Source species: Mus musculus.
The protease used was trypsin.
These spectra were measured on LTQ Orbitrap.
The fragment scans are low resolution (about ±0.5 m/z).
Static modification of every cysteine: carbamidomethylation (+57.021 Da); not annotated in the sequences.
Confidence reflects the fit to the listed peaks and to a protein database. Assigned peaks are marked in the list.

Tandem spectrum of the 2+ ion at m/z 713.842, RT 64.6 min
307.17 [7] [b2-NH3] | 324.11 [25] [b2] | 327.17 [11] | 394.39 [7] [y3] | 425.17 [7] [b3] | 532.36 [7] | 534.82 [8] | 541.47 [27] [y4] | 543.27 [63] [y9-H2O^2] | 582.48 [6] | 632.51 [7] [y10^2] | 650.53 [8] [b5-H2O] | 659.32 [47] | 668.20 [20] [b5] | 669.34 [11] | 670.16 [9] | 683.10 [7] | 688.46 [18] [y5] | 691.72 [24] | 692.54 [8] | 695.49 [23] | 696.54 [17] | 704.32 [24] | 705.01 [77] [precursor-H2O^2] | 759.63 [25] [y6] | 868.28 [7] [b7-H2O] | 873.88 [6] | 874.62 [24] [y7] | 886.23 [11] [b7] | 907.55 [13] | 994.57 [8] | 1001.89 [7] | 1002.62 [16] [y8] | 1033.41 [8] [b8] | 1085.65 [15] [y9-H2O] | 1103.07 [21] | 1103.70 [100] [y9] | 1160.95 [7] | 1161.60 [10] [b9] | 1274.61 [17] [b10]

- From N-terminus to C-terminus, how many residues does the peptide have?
  Number of residues: 11.

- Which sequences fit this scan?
  YCTQDAFFQIK[+6.0201], very strong, 99%

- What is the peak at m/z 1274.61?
  m/z 1274.61 is due to b10, that is, the first 10 residues (YCTQDAFFQI), charge 1+.

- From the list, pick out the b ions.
  b2, b3, b5, b7, b8, b9 and b10.